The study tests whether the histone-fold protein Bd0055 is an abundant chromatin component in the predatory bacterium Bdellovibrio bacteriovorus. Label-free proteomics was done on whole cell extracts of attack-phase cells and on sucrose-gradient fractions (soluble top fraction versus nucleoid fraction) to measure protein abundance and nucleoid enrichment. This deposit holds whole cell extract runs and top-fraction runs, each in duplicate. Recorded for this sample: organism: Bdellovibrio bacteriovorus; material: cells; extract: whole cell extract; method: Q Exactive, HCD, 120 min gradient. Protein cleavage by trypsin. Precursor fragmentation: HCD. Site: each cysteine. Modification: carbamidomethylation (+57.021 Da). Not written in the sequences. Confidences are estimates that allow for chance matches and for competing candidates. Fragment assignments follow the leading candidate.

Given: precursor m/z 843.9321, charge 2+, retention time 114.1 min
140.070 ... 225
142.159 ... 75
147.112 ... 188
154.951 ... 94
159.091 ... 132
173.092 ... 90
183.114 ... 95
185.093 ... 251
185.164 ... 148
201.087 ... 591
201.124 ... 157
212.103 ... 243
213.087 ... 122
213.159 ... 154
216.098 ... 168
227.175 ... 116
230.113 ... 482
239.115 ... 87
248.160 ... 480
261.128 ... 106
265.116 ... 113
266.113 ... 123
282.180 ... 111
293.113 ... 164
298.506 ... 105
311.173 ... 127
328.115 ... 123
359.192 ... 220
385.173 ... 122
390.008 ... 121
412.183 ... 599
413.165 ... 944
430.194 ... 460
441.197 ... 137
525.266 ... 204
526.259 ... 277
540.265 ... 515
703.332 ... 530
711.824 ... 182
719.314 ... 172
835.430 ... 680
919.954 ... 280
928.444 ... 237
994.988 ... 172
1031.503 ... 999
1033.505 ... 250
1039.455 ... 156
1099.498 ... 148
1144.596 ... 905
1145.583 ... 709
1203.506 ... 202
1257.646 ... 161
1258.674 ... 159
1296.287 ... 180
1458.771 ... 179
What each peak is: y1 +K at 147.112; y2 +T at 248.160; y4 +YE at 540.265; y5 +Y at 703.332; y8 +SQI at 1031.503; y9 +I at 1144.596; b2 +QT at 230.113; b4 +AE at 430.194; y3-H2O at 359.192; b2-H2O at 212.103; b2-NH3 at 213.087; b4-H2O at 412.183; b4-NH3 at 413.165; b5-H2O at 525.266; b5-NH3 at 526.259; p-NH3++ at 835.430; internal TA at 173.092; internal IS-H2O at 183.114; internal AE at 201.087; internal IS at 201.124; internal SQ at 216.098; internal II at 227.175; internal YE-CO at 265.116; internal YE at 293.113
Putative peptide: QTAEIISQIYYETK
Match confidence: 99%
Modifications: none
Formula: C76H119N17O26
Monoisotopic mass: 1685.8512 Da
Precursor mass error: -0.9 ppm
Share of listed intensity explained: 63%
Bond coverage: 8 of 13
Protein: Phosphohistidine phosphatase (B9G79_13550, A0A1Z3NAM2)
Position in protein: 64-77
Protein's organism: Bdellovibrio bacteriovorus
Precursor neutral mass: 1685.850 Da
Order taken from the database: Q1-T2, A3-E4, S7-I9, Y11-E12